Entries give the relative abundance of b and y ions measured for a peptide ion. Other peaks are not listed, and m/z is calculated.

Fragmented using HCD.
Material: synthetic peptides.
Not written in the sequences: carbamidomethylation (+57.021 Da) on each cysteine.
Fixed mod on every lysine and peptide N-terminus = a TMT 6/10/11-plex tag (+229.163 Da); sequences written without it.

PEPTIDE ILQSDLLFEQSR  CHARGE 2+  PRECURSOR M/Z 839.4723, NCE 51
175.119 60.0 [y1]
262.151 17.0 [y2]
343.254 100.0 [b1]
390.210 26.0 [y3]
456.338 51.0 [b2]
519.252 7.0 [y4]
584.397 24.0 [b3]
666.321 5.0 [y5]
671.429 9.0 [b4]
779.405 3.0 [y6]
786.456 98.0 [b5]
892.489 12.0 [y7]
899.540 11.0 [b6]
1012.624 2.0 [b7]
1094.548 1.0 [y9]

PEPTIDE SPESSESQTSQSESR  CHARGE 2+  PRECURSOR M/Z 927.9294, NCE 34
175.119 12.0 [y1]
262.151 44.0 [y2]
317.202 100.0 [b1]
391.194 2.0 [y3]
478.226 8.0 [y4]
543.298 27.0 [b3]
606.284 5.0 [y5]
630.330 9.0 [b4]
693.316 8.0 [y6]
717.362 6.0 [b5]
769.832 15.0 [y14²⁺]
794.364 7.0 [y7]
846.404 23.0 [b6]
922.422 6.0 [y8]
933.436 9.0 [b7]
1009.454 23.0 [y9]
1061.495 14.0 [b8]
1138.497 7.0 [y10]
1162.542 8.0 [b9]
1225.529 11.0 [y11]
1249.575 5.0 [b10]
1312.561 23.0 [y12]
1377.633 4.0 [b11]
1441.604 4.0 [y13]
1464.665 3.0 [b12]
1538.656 52.0 [y14]
1593.708 7.0 [b13]

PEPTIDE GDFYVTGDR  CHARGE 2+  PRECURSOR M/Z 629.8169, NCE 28
175.119 100.0 [y1]
287.192 5.0 [b1]
290.146 2.0 [y2]
347.167 4.0 [y3]
402.219 54.0 [b2]
448.215 7.0 [y4]
547.283 3.0 [y5]
549.287 12.0 [b3]
710.347 4.0 [y6]
712.350 24.0 [b4]
811.419 25.0 [b5]
857.415 31.0 [y7]
912.466 10.0 [b6]
969.488 3.0 [b7]
972.442 3.0 [y8]
1084.515 46.0 [b8]

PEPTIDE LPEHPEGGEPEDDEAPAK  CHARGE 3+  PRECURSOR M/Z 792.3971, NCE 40
272.686 7.0 [y3²⁺]
343.254 55.0 [b1]
353.708 24.0 [b4²⁺]
376.276 40.0 [y1]
402.234 2.0 [b5²⁺]
440.307 5.0 [b2]
447.313 23.0 [y2]
466.756 9.0 [b6²⁺]
495.266 6.0 [b7²⁺]
523.777 10.0 [b8²⁺]
544.366 100.0 [y3]
569.350 67.0 [b3]
588.298 12.0 [b9²⁺]
600.801 1.0 [y9²⁺]
615.403 28.0 [y4]
636.825 2.0 [b10²⁺]
706.409 56.0 [b4]
744.445 11.0 [y5]
758.859 1.0 [b12²⁺]
803.461 1.0 [b5]
816.373 3.0 [b13²⁺]
859.472 9.0 [y6]
932.504 4.0 [b6]
974.499 7.0 [y7]
989.525 2.0 [b7]
1046.547 3.0 [b8]
1103.542 3.0 [y8]
1175.589 9.0 [b9]
1200.595 9.0 [y9]
1443.680 1.0 [y12]